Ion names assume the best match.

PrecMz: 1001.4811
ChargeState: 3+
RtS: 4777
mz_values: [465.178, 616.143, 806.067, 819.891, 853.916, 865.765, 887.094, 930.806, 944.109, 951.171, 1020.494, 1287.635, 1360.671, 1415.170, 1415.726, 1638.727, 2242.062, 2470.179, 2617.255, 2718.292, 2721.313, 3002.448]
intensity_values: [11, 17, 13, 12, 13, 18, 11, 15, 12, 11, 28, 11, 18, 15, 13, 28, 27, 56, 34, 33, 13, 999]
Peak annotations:
- y11, 1287.635
- y24-17^2+, 1415.170
- y12, 1415.726
- y19, 2242.062
- y21, 2470.179
- y22, 2617.255
- y23, 2718.292
- p, 3002.448
Sequences that fit:
#1 GVQTFDLMQDAYFAKPDEDLESILEK (90%)
PTMs: none
Precursor error: -1.7 ppm
Backbone bonds with an ion: 6 of 25

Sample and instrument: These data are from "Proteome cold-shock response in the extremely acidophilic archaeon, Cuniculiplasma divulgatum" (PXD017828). This sample is of Cuniculiplasma divulgatum origin. Sample details: strain: S5 (JCM 30642T); material: cells; medium: modified DSMZ medium 88. The peptides result from digestion with trypsin.